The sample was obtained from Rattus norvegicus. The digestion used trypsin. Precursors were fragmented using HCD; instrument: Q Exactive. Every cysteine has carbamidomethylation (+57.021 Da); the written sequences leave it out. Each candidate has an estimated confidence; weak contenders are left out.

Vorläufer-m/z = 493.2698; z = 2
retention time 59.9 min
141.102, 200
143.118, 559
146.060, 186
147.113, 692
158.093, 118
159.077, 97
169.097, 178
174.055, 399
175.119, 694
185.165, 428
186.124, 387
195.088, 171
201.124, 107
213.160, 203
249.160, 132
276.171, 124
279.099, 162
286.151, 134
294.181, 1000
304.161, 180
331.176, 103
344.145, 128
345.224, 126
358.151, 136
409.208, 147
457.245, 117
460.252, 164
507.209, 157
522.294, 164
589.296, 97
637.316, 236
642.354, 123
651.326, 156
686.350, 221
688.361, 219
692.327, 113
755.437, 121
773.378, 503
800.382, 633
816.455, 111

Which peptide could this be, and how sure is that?
LVSPEDVAR
Assignment confidence: 99%

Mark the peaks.
y1-NH3 = 158.09, y1 = 175.12, a2 = 185.17, b2 = 213.16, EDV internal = 344.15, y3 = 345.22, y4 = 460.25, y5 = 589.30, y6 = 686.35, y7 = 773.38

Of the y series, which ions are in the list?
y1, y3, y4, y5, y6 and y7.

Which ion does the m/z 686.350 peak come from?
The signal at m/z 686.350 is annotated y6: the last 6 residues (PEDVAR), charge 1+.

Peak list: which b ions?
b2.